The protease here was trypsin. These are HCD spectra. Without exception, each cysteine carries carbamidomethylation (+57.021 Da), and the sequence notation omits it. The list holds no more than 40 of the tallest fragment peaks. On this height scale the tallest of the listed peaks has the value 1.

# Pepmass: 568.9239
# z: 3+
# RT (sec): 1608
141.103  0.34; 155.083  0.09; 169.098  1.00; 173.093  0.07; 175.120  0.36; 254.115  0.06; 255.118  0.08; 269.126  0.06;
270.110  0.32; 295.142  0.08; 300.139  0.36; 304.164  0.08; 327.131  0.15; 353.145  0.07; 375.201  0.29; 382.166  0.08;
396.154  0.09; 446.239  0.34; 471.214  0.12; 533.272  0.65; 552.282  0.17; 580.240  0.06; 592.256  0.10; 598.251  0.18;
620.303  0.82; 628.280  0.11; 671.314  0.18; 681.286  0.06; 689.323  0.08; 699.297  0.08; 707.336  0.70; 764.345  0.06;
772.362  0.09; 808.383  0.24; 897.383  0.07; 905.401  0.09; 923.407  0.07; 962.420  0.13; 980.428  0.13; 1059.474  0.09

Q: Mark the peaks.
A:
mz,ion
175.120,y1+
304.164,y2+
375.201,y3+
446.239,y4+
533.272,y5+
620.303,y6+
707.336,y7+
808.383,y8+
923.407,y9+
980.428,y10+
169.098,b2+
300.139,b3+
628.280,b7+
897.383,b10+
689.323,y7-H2O+
905.401,y9-H2O+
962.420,y10-H2O+
1059.474,y11-H2O+
764.345,b9-H2O+
141.103,a2+
155.083,int. GP
270.110,int. PGD
327.131,int. GPGD

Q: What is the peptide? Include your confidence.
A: PAMPSSGPGDTSSSAAER - 99%

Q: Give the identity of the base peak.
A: The peak at m/z 169.098 comes from b2+, that is, the first 2 residues (PA), charge 1+.

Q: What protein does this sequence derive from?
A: DNA (cytosine-5)-methyltransferase 3A (DNMT3A, Q9Y6K1), residues 2 to 19.

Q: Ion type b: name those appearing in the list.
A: b2, b3, b7 and b10.

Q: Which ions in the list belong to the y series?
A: y1, y2, y3, y4, y5, y6, y7, y8, y9 and y10.